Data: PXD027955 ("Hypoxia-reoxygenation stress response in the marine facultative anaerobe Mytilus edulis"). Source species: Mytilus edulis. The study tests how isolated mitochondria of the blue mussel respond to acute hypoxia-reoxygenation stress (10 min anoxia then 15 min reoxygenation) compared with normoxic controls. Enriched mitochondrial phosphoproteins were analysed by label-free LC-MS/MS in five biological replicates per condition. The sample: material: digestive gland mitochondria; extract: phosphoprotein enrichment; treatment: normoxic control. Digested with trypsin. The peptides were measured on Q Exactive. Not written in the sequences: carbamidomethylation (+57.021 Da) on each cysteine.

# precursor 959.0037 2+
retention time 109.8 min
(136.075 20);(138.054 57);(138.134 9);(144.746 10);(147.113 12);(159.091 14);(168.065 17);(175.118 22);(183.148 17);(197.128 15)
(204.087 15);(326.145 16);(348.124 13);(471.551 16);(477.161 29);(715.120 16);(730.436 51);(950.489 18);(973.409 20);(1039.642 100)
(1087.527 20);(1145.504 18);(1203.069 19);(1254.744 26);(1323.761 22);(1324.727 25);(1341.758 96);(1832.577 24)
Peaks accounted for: y1 = 175.12; b3 = 348.12; b4 = 477.16; y6 = 730.44; p-NH3 2+ = 950.49; y9 = 1039.64; y11 = 1254.74; y12-H2O = 1323.76; y12-NH3 = 1324.73; y12 = 1341.76
Putative IDs:
#1 AM[+15.9949]EEVSNTPLVLTVELR (fairly high, 90%)
Modified residues: oxidation on M2
Elemental formula: C82H141N21O29S
Error: +0.2 ppm
Intensity explained: 55%
Bonds covered: 7 of 16
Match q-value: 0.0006
From protein: Testis-expressed protein 2 (MEDL_28908, A0A8S3S7M4)
Position in protein: 52-68
Species: Mytilus edulis
Stretches of unproven order: A1-E3, N7-T8, P9-V11, L12-L16